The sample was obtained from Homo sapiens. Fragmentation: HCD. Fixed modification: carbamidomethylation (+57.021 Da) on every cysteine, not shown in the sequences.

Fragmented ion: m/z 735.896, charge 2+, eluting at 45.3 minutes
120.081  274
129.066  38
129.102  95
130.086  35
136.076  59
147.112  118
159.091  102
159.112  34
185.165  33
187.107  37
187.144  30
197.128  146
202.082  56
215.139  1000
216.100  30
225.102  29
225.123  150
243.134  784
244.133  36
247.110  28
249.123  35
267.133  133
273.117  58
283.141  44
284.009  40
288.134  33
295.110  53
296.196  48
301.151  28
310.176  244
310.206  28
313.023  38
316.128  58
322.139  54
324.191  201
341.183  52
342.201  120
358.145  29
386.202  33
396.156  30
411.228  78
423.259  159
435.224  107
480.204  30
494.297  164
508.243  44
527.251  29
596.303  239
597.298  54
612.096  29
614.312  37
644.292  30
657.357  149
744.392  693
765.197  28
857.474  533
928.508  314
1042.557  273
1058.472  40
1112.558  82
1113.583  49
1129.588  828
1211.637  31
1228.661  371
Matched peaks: y1 +K (147.112), y2 +Y (310.176), y3 +L (423.259), y4 +A (494.297), y5 +Y (657.357), y6 +S (744.392), y7 +I (857.474), y8 +A (928.508), y9 +N (1042.557), y10 +S (1129.588), y11 +V (1228.661), b2 +EI (243.134), b3 +V (342.201), b6 +SNA (614.312), y1-H2O (129.102), y1-NH3 (130.086), y10-NH3 (1112.558), y11-NH3 (1211.637), b2-H2O (225.123), b3-H2O (324.191), b4-H2O (411.228), b6-H2O (596.303), a2 (215.139), internal VS-CO (159.112), internal VS (187.107), internal SN (202.082), internal SNA (273.117), internal VSN-H2O (283.141), internal VSN (301.151), internal SYA (322.139), internal SNAI (386.202), internal AISY (435.224), Imm-Y (136.076)
Candidate: EIVSNAISYALYK
P(correct): 99%
Chemical formula: C68H107N15O21
Matched intensity: 81%
Protein's organism: Homo sapiens